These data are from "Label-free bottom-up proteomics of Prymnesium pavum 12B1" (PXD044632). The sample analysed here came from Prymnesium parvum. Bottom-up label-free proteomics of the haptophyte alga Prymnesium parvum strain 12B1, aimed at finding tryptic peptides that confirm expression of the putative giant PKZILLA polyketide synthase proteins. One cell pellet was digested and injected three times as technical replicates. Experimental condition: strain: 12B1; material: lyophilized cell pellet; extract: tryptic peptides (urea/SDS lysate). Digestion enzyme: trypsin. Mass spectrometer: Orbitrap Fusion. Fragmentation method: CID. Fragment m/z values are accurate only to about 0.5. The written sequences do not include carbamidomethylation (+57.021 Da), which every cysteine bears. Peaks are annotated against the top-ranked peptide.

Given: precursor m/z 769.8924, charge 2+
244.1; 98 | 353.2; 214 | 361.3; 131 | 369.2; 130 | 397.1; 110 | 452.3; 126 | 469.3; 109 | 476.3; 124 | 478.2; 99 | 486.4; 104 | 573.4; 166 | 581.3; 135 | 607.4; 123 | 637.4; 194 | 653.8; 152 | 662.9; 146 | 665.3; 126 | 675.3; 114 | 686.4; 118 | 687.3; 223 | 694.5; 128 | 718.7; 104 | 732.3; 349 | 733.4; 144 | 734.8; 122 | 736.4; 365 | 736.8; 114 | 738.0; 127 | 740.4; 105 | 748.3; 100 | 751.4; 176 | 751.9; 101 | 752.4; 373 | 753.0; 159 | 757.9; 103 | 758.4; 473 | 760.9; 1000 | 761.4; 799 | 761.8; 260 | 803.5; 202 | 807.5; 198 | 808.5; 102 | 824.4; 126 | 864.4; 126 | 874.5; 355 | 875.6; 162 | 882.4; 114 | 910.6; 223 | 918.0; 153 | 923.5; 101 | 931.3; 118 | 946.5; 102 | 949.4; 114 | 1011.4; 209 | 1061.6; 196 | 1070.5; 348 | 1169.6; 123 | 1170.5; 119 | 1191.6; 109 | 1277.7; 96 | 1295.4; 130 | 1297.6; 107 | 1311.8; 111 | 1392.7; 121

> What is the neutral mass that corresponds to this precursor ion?
1537.770 Da. Working: subtract the proton mass 1.00728 from the m/z, then multiply by 2.

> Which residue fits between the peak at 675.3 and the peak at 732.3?
Taking the difference yields 57.0, in agreement with glycine (G), residue mass 57.0.

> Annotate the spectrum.
361.3 (y3) | 637.4 (a6) | 665.3 (b6) | 675.3 (y7) | 732.3 (y8) | 733.4 (y8 iso1) | 736.4 (b7) | 760.9 (prec-H2O^2) | 803.5 (y9) | 807.5 (b8) | 808.5 (b8 iso1) | 864.4 (b9) | 874.5 (y10) | 875.6 (y10 iso1) | 1191.6 (y13) | 1277.7 (b14) | 1392.7 (b15)

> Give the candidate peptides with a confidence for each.
#1 AYLFGLAAGGEAGVDK (prob. 99%)

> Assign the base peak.
m/z 760.9, ion prec-H2O^2, the whole peptide after loss of water.

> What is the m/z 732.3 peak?
The ion y8 gives the peak at m/z 732.3; it corresponds to the last 8 residues (GGEAGVDK), charge 1+.

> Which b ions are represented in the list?
b6, b7, b8, b9, b14 and b15.